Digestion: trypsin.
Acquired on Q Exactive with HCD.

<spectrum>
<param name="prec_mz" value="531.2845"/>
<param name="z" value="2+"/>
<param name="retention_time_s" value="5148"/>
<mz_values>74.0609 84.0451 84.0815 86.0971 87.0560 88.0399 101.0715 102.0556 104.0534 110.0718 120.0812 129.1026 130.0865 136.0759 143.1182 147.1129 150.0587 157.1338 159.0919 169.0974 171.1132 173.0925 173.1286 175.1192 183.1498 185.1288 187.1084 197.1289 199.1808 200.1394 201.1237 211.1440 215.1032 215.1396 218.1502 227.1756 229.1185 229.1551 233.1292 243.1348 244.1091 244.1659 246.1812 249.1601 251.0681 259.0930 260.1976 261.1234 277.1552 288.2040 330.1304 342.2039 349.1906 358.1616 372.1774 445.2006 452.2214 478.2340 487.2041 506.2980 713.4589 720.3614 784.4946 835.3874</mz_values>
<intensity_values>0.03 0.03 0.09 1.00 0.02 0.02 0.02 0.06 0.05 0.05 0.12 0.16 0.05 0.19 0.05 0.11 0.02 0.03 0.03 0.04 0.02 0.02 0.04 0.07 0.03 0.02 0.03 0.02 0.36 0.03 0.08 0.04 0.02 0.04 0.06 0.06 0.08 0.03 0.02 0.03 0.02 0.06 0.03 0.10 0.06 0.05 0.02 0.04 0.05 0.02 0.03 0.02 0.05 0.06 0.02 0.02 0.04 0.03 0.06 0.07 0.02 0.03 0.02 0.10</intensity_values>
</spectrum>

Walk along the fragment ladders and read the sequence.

Neutral precursor mass: 1060.554 Da, from m/z 531.2845 at charge 2+.

y ladder, read from the C-terminal end, beginning with water plus a proton (19.018):
y1 147.1129: +128.0951 = K
y2 218.1502: +71.0373 = A
y3 349.1906: +131.0404 = M
y4 478.2340: +129.0434 = E
y6 720.3614: +242.1274 = a gap that may be E + L/I, or K + N (this step gives no order)
y7 835.3874: +115.0260 = D
Beyond the last y ion, up to the whole peptide (MH+): 226.17 = a gap consistent with L/I + L/I

b series, read from the N-terminus, beginning at a proton (1.007):
b2 227.1756: +226.1683 = a gap consistent with L/I + L/I
b3 342.2039: +115.0283 = D

These singly charged ions give only part of the sequence: {226.1683}D{242.1274}EMAK.

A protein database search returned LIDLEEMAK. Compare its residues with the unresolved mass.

226.1683: LI, 226.168 by calculation
242.1274: LE, 242.127 by calculation
Its calculated mass is 1060.547 Da, and the precursor gives 1060.554.

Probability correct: 99%
Assignments:
* 84.0451 = imm E-H2O
* 84.0815 = imm K-NH3
* 86.0971 = imm L/I
* 88.0399 = imm D
* 102.0556 = imm E
* 104.0534 = imm M
* 129.1026 = y1-H2O
* 130.0865 = y1-NH3
* 147.1129 = y1
* 199.1808 = a2
* 200.1394 = y2-H2O
* 201.1237 = y2-NH3
* 215.1396 = LE-CO internal
* 218.1502 = y2
* 227.1756 = b2
* 229.1185 = ID internal
* 243.1348 = LE internal
* 259.0930 = EE internal
* 342.2039 = b3
* 349.1906 = y3
* 358.1616 = DLE internal
* 372.1774 = LEE internal
* 478.2340 = y4
* 487.2041 = DLEE internal
* 720.3614 = y6
* 835.3874 = y7